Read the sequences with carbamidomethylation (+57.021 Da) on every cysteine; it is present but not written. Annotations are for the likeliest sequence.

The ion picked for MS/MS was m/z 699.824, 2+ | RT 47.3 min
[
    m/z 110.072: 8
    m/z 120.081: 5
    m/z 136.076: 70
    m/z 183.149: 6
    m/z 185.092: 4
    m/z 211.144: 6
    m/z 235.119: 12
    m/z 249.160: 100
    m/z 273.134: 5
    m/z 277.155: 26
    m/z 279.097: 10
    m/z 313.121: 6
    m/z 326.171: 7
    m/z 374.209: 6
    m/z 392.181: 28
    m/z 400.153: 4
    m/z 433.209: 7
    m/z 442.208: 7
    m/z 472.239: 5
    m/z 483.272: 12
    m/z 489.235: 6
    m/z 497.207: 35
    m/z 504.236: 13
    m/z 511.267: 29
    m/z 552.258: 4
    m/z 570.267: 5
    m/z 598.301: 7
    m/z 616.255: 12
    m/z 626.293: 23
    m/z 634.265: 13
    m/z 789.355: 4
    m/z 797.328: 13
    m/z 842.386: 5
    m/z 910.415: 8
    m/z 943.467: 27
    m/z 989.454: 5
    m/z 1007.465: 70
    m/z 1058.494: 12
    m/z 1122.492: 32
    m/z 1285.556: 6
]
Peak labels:
249.16 a2
136.08 imm Y
1007.47 y8
497.21 y4
1122.49 y9
511.27 int(PLYH)
392.18 b3
943.47 y8-CH4SO
277.16 b2
504.24 y8++
797.33 y6
634.27 y5
235.12 int(HP)
1058.49 y9-CH4SO
616.26 y5-H2O
279.10 int(YD)
910.42 y7
110.07 imm H
326.17 int(DPL)
433.21 y4-CH4SO
183.15 int(PL-CO)
374.21 int(PLY)
1285.56 y10
313.12 y2
489.24 b4
211.14 int(PL)
472.24 y8-CH4SO++
570.27 y5-CH4SO
120.08 imm F
989.45 y8-H2O
400.15 y3
185.09 int(PS)
Possible sequences:
- LYDPLYHPSM(ox)F	near certain, 99%
PTMs: oxidation on M10 | Explained intensity: 90% | Taxon: Homo sapiens | Observed mass: 1397.633 Da | Stretches of unproven order: M10-F11

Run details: The sample is from Homo sapiens. Method used for fragmentation: HCD.